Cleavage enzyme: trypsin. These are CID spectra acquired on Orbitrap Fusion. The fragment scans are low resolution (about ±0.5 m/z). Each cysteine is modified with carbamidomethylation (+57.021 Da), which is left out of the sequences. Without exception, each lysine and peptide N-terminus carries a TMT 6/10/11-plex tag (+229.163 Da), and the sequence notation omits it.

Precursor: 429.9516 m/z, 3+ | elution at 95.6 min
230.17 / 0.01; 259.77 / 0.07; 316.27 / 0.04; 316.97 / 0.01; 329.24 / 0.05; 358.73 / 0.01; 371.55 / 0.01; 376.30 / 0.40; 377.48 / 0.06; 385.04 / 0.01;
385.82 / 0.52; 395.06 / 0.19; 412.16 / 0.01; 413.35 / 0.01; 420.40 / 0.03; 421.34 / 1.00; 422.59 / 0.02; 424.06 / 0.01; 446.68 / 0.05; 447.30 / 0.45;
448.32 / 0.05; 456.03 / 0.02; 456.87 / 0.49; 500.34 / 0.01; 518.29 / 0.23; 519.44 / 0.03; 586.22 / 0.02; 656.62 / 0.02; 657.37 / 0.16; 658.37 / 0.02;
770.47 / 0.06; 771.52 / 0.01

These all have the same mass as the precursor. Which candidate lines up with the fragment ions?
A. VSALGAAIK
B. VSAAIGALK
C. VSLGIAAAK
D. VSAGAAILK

C
In terms of matched b and y ions, the counts are 4 for A, 2 for B, 7 for C and 2 for D.

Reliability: 0.95
Ion assignments: y1 (376.30), y2 (447.30), y3 (518.29), y3^2+ (259.77), b1 (329.24), b6 (770.47), b6^2+ (385.82), b7^2+ (421.34), b8^2+ (456.87), y1 13C (377.48), y2 13C (448.32), y3 13C (519.44), b6 13C (771.52)